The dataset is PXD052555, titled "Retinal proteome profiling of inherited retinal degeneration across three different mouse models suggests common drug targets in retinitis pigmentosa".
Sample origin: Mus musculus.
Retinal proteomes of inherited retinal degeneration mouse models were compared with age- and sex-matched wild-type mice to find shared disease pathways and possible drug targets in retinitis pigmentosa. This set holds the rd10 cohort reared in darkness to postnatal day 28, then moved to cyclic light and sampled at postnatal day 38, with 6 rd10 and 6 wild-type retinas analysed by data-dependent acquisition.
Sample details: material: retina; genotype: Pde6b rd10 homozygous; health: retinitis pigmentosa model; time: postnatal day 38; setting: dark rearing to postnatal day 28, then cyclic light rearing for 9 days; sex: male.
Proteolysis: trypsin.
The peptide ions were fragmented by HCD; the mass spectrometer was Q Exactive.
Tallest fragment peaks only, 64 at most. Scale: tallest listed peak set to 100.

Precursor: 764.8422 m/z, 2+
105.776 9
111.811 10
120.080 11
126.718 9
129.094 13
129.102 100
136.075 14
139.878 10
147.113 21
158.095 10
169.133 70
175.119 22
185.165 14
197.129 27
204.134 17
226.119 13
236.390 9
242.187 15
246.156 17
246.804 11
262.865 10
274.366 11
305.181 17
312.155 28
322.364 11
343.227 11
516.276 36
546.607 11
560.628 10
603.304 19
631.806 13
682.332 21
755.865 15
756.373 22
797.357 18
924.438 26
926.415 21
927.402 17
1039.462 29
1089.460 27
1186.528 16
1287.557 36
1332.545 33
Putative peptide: PVDQYEDC[Carbamidomethyl]YLAR, 99%
Modifications: carbamidomethylation on C8; Formula: C66H97N17O23S; Monoisotopic mass: 1527.6664 Da; Precursor error: +2.3 ppm; Matched intensity: 35%; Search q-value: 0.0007; Protein's organism: Mus musculus
Assignments: {"y1": 175.12, "y2": 246.16, "y5": 682.33, "y6": 797.36, "y7": 926.42, "y8": 1089.46, "y10": 1332.55, "b2": 197.13, "b3": 312.16, "y1-NH3": 158.10, "a2": 169.13, "Imm-Y": 136.08}